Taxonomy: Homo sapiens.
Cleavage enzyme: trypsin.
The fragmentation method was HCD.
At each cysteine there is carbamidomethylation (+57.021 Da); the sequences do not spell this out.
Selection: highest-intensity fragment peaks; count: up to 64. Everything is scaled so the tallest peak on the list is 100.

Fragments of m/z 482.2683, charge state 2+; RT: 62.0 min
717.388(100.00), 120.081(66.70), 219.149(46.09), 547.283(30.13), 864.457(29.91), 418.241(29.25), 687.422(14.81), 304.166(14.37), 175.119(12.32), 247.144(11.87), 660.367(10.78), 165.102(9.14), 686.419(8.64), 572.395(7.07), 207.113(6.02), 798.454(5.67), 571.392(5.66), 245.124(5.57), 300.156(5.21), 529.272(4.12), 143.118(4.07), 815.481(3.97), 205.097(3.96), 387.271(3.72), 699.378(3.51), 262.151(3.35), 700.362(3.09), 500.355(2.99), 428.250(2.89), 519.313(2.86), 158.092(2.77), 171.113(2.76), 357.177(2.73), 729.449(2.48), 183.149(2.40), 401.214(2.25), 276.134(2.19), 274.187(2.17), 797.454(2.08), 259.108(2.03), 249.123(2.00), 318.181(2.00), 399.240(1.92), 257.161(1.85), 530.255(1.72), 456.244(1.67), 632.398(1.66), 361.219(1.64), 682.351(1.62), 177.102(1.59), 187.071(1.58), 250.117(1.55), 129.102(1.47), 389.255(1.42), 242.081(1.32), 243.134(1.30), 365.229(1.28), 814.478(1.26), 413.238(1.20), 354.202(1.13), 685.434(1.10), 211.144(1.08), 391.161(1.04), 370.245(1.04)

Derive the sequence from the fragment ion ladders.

The precursor has m/z 482.2683 and charge 2+, which gives a neutral mass of 962.522 Da.

Start at 19.018 (water plus a proton) and follow the y series from the C-terminus:
y1 175.119: +156.101 = R
y2 262.151: +87.032 = S
y3 361.219: +99.068 = V
y4 418.241: +57.022 = G
y5 547.283: +129.042 = perhaps E
y6 660.367: +113.084 = L/I
y7 717.388: +57.021 = G
y8 864.457: +147.069 = F
Whole peptide (MH+) minus the last y ion: 99.07 = V

b series, N-terminal residue first, counted from a proton (1.007):
b2 247.144: +246.137 = a mass that would fit F + V
b3 304.166: +57.022 = G

What the steps support is VFGL<129.042>GVSR; they leave the rest open. I and L are not distinguished.

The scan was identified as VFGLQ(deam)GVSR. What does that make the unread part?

129.042: Q(deam), 129.043 by calculation
The whole peptide comes to 962.519 Da, against 962.522 measured.

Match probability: 0.99
Assigned peaks: 175.119 is y1; 262.151 is y2; 361.219 is y3; 418.241 is y4; 547.283 is y5; 660.367 is y6; 717.388 is y7; 864.457 is y8; 247.144 is b2; 304.166 is b3; 158.092 is y1-NH3; 245.124 is y2-NH3; 401.214 is y4-NH3; 530.255 is y5-NH3; 699.378 is y7-H2O; 700.362 is y7-NH3; 399.240 is b4-H2O; 219.149 is a2; 143.118 is int. GL-CO; 171.113 is int. GL; 177.102 is int. FG-CO; 187.071 is int. Q(deam)G; 205.097 is int. FG; 243.134 is int. LQ(deam); 300.156 is int. GLQ(deam); 318.181 is int. FGL; 357.177 is int. GLQ(deam)G; 120.081 is F immonium